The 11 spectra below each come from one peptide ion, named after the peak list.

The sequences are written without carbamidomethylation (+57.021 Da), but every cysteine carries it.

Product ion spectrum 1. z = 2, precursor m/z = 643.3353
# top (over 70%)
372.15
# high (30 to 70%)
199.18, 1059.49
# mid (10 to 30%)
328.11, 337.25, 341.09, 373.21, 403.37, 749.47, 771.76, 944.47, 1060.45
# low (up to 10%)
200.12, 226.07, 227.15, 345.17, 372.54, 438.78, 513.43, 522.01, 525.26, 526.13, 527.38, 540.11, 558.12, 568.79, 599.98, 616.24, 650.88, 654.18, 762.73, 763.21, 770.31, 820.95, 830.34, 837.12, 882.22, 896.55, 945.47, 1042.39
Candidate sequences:
- IIDNDETLPQK (0.90)
Calculated monoisotopic mass: 1284.6561 Da; Precursor mass error: -0.1 ppm; Cleavages seen: 4 of 10
Ions assigned:
  199.18 a2
  372.15 y3
  830.34 y7
  896.55 b8-H2O
  944.47 y8
  945.47 y8 iso1
  1042.39 y9-NH3
  1059.49 y9
  1060.45 y9 iso1

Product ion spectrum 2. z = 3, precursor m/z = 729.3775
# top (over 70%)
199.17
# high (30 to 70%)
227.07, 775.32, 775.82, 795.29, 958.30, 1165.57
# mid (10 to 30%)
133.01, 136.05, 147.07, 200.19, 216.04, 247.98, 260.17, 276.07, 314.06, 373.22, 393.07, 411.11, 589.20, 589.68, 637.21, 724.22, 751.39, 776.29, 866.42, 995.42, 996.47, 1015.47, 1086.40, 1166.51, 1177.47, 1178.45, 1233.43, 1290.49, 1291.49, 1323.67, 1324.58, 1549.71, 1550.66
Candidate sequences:
- ILCSYPESAGLEDHLQIIK (0.99)
Calculated monoisotopic mass: 2185.1089 Da; Precursor mass error: +0.8 ppm; Cleavages seen: 10 of 18; From protein: Circadian clock oscillator protein KaiC (kaiC, Q10Y24)
Ions assigned:
  136.05 Imm-Y
  147.07 y1
  199.17 a2
  227.07 b2
  260.17 y2
  373.22 y3
  637.21 b5
  751.39 y6
  775.82 y14^2+
  866.42 y7
  995.42 y8
  996.47 y8 iso1
  1165.57 y10
  1166.51 y10 iso1
  1323.67 y12
  1324.58 y12 iso1
  1549.71 y14
  1550.66 y14 iso1

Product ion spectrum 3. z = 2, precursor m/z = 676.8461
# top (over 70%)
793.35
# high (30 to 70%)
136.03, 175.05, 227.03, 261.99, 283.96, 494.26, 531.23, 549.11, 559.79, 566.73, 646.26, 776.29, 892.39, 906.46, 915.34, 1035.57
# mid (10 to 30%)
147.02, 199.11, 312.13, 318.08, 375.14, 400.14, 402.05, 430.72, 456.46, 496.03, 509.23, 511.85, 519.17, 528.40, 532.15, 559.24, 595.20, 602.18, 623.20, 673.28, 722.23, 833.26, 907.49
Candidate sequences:
- YGPEIFDAANKK (0.99)
Calculated monoisotopic mass: 1351.6772 Da; Precursor mass error: +0.3 ppm; Cleavages seen: 7 of 11; From protein: Homoserine dehydrogenase (Tery_4567, Q10W31)
Ions assigned:
  147.02 y1
  318.08 b3
  509.23 y9-H2O^2+
  531.23 y5
  566.73 y10^2+
  646.26 y6
  793.35 y7
  906.46 y8
  907.49 y8 iso1
  1035.57 y9

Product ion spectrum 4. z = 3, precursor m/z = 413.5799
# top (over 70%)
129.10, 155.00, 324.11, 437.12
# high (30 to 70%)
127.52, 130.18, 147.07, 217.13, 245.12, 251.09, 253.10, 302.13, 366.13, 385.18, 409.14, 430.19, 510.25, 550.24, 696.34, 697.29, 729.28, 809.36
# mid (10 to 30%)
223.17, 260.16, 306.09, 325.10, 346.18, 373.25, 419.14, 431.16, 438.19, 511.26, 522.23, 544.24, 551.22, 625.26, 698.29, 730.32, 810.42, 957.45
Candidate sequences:
- KGPFIADHLLK (0.99)
Calculated monoisotopic mass: 1237.7183 Da; Precursor mass error: -0.3 ppm; Cleavages seen: 7 of 10; From protein: Small ribosomal subunit protein uS19 (rpsS, Q110B1)
Ions assigned:
  129.10 y1-H2O
  147.07 y1
  260.16 y2
  373.25 y3
  430.19 b4
  431.16 b4 iso1
  510.25 y4
  511.26 y4 iso1
  625.26 y5
  696.34 y6
  729.28 b7
  809.36 y7

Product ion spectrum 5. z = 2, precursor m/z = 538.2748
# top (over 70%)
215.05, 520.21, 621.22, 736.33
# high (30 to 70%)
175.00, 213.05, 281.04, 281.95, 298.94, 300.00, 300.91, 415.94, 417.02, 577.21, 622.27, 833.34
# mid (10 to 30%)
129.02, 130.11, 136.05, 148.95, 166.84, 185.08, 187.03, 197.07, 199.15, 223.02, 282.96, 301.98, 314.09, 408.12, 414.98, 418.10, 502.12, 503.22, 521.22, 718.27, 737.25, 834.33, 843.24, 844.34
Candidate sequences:
- ELPDTPTFR (0.99)
Calculated monoisotopic mass: 1074.5346 Da; Precursor mass error: +0.4 ppm; Cleavages seen: 5 of 8; From protein: TauD/TfdA-like domain-containing protein (Tery_3125, Q10ZR7)
Ions assigned:
  175.00 y1
  215.05 a2
  417.02 y7^2+
  503.22 y4-NH3
  520.21 y4
  521.22 y4 iso1
  621.22 y5
  622.27 y5 iso1
  718.27 y6-H2O
  736.33 y6
  737.25 y6 iso1
  833.34 y7
  834.33 y7 iso1

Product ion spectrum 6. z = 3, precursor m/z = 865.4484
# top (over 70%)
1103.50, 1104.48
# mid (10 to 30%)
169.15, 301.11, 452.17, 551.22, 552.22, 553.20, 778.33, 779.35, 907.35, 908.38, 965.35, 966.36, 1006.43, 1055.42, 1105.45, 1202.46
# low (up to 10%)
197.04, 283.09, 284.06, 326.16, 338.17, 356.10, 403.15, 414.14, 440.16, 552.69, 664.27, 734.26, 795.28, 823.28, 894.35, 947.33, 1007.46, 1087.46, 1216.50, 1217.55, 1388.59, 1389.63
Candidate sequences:
- VATQYLM[Oxidation]AAIQGDLPVENLVNYR (0.99)
Calculated monoisotopic mass: 2593.3210 Da; Precursor mass error: +0.9 ppm; Cleavages seen: 13 of 22; From protein: Transketolase-like (Tery_0721, Q118C1)
Ions assigned:
  338.17 y2
  452.17 y3
  551.22 y4
  552.69 y9^2+
  664.27 y5
  778.33 y6
  779.35 y6 iso1
  823.28 b7
  894.35 b8
  907.35 y7
  947.33 b9-H2O
  965.35 b9
  966.36 b18^2+
  1006.43 y8
  1007.46 y8 iso1
  1103.50 y9
  1104.48 y9 iso1
  1216.50 y10
  1217.55 y10 iso1
  1388.59 y12

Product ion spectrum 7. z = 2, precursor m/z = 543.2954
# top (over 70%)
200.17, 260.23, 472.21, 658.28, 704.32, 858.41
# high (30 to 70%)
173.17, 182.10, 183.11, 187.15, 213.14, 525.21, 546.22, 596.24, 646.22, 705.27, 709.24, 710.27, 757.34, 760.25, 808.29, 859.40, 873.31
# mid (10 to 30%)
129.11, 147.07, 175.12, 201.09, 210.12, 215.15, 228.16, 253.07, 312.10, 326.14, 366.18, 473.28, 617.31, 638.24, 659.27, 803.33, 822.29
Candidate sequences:
- QVTVDAPDIK (0.99)
Calculated monoisotopic mass: 1084.5764 Da; Precursor mass error: -0.2 ppm; Cleavages seen: 6 of 9; From protein: ATP-dependent zinc metalloprotease FtsH (ftsH, Q10W04)
Ions assigned:
  129.11 y1-H2O
  147.07 y1
  200.17 a2
  210.12 b2-H2O
  228.16 b2
  260.23 y2
  312.10 b3-NH3
  472.21 y4
  473.28 y4 iso1
  596.24 b6-H2O
  658.28 y6
  659.27 y6 iso1
  757.34 y7
  808.29 b8-H2O
  858.41 y8
  859.40 y8 iso1

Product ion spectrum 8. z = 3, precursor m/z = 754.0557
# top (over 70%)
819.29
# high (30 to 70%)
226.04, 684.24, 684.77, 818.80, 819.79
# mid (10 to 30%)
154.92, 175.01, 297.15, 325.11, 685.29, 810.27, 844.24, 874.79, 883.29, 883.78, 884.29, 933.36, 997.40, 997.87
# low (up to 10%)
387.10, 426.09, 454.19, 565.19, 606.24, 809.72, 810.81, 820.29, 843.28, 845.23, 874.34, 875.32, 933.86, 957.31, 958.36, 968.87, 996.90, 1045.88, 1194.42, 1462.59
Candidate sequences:
- VAPGAVEPGDGVIFFNFRPDR (0.99)
Calculated monoisotopic mass: 2259.1437 Da; Precursor mass error: +0.7 ppm; Cleavages seen: 8 of 20; From protein: 2,3-bisphosphoglycerate-independent phosphoglycerate mutase (gpmI, Q117D6)
Ions assigned:
  175.01 y1
  297.15 a4
  325.11 b4
  387.10 y3
  684.77 y11^2+
  810.27 y14-H2O^2+ or y14-NH3^2+
  819.29 y14^2+
  874.34 y15-H2O^2+
  875.32 b10-H2O or y15-NH3^2+
  883.78 y15^2+
  933.36 y16^2+ or y7-H2O
  968.87 y17^2+
  997.40 y18^2+
  1045.88 y19^2+
  1194.42 y9-NH3

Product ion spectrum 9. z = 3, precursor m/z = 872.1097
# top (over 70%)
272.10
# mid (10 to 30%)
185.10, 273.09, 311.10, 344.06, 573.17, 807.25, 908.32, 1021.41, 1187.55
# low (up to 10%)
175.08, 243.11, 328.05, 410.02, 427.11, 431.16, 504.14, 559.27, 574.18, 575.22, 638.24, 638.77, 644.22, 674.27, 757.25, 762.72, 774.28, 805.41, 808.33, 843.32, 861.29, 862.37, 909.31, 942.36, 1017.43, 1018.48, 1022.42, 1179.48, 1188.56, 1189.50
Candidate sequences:
- QAQVYLASPYTAAASALTGYVTDPR (0.90)
Calculated monoisotopic mass: 2613.3075 Da; Precursor mass error: -0.1 ppm; Cleavages seen: 10 of 24; From protein: Homoaconitate hydratase family protein (Tery_2728, Q111B2)
Ions assigned:
  175.08 y1
  272.10 y2
  311.10 b3-NH3
  328.05 b3
  410.02 b4-NH3
  427.11 b4
  573.17 b5-NH3
  574.18 b5-NH3 iso1
  638.24 b12-H2O^2+
  757.25 b7-NH3
  774.28 b7
  807.25 y7
  808.33 y7 iso1
  843.32 b8-H2O
  861.29 b8
  908.32 y8
  909.31 y8 iso1
  1021.41 y9
  1022.42 y9 iso1
  1179.48 y11

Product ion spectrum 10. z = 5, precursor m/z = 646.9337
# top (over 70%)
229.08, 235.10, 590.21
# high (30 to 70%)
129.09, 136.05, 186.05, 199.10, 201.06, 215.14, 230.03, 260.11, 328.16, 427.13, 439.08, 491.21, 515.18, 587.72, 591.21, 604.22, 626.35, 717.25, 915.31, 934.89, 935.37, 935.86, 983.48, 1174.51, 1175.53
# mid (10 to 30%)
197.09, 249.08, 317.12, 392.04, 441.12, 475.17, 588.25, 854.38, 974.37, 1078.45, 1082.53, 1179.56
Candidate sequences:
- VEVVYLGGDSSAGKPFSSIYPHLEHSVDLK (0.90)
Calculated monoisotopic mass: 3229.6295 Da; Precursor mass error: +0.8 ppm; Cleavages seen: 7 of 29; From protein: N-acetyl-gamma-glutamyl-phosphate reductase (argC, Q110V5)
Ions assigned:
  129.09 y1-H2O
  136.05 Imm-Y
  201.06 a2
  229.08 b2
  260.11 y2
  328.16 b3
  427.13 b4
  587.72 y10^2+
  590.21 b5
  591.21 b5 iso1
  934.89 y16^2+
  1078.45 a11
  1174.51 y10
  1175.53 y10 iso1

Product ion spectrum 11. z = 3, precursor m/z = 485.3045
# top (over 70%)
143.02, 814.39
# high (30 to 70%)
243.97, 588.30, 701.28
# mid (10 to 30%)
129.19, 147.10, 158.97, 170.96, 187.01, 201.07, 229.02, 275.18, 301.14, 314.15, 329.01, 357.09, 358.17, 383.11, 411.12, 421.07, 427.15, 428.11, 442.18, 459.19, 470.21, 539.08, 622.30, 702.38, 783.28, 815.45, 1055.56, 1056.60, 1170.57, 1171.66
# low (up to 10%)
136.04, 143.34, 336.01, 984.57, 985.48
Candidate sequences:
- GIIDAGIIIEAIKK (0.99)
Calculated monoisotopic mass: 1452.8916 Da; Precursor mass error: +0.1 ppm; Cleavages seen: 10 of 13; From protein: Uncharacterized protein (Tery_2087, Q113J7)
Ions assigned:
  143.02 a2
  147.10 y1
  170.96 b2
  275.18 y2
  329.01 y9^3+
  442.18 y4-NH3 or a5
  459.19 y4
  470.21 b5
  588.30 y5
  622.30 b7-H2O
  701.28 y6
  702.38 y6 iso1
  814.39 y7
  815.45 y7 iso1
  984.57 y9
  1055.56 y10
  1170.57 y11

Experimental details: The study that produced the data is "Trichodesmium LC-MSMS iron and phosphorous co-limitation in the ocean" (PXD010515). Sample source (organism): Trichodesmium erythraeum IMS101. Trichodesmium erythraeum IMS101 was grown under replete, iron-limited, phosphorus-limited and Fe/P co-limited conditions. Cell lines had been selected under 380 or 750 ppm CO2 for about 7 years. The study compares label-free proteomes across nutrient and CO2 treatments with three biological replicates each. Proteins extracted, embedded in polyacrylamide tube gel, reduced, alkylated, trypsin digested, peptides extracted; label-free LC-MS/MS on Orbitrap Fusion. Conditions of this sample: strain: IMS101. The peptides result from digestion with trypsin. The spectra were recorded on Orbitrap Fusion. MS2 resolution: low (0.5 m/z tolerance).